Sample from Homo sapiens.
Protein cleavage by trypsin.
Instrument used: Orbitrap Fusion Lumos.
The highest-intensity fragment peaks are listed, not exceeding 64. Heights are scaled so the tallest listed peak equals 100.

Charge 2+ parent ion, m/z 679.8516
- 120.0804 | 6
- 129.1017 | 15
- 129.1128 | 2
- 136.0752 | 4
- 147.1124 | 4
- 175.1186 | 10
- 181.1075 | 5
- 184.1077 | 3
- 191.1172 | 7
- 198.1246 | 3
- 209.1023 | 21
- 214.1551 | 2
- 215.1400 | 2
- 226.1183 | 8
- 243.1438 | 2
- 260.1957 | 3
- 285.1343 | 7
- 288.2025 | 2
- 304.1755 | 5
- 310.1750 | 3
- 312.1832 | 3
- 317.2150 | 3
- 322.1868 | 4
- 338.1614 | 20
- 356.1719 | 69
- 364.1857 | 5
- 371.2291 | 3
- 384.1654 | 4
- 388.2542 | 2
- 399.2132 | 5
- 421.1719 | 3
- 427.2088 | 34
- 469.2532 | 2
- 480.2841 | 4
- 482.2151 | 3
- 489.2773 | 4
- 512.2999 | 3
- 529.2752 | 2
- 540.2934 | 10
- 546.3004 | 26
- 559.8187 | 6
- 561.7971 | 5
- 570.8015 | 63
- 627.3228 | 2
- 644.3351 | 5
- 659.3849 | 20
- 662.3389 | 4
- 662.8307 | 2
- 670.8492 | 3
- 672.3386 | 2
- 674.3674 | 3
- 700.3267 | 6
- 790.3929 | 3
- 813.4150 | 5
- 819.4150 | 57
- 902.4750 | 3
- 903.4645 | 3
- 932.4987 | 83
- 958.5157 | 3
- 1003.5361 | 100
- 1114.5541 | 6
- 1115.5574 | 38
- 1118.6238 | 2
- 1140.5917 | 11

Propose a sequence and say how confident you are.
AFHALC(+57.02)LGSGGLR
Posterior probability: 99%

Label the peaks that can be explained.
y_1 175.1186 | y_2 288.2025 | y_5 489.2773 | y_6 546.3004 | y_7 659.3849 | y_8 819.4150 | y_9 932.4987 | y_10 1003.5361 | y_11 1140.5917 | y_11++ 570.8015 | y_12++ 644.3351 | b_3 356.1719 | b_4 427.2088 | b_5 540.2934 | b_6 700.3267 | b_7 813.4150 | y_6-NH3 529.2752 | y_11-H2O++ 561.7971 | b_3-H2O 338.1614 | a_2 191.1172 | a_4 399.2132 | a_5 512.2999 | prec-H2O++ 670.8492 | int. HA-CO 181.1075 | int. HA 209.1023 | int. FH 285.1343 | int. HAL 322.1868 | int. FHAL 469.2532 | int. HALC(+57.02) 482.2151 | immonium F 120.0804 | immonium R 129.1128

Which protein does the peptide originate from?
G-protein coupled receptor 143 (GPR143, P51810), residues 28 to 40.

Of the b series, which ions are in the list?
b3, b4, b5, b6 and b7.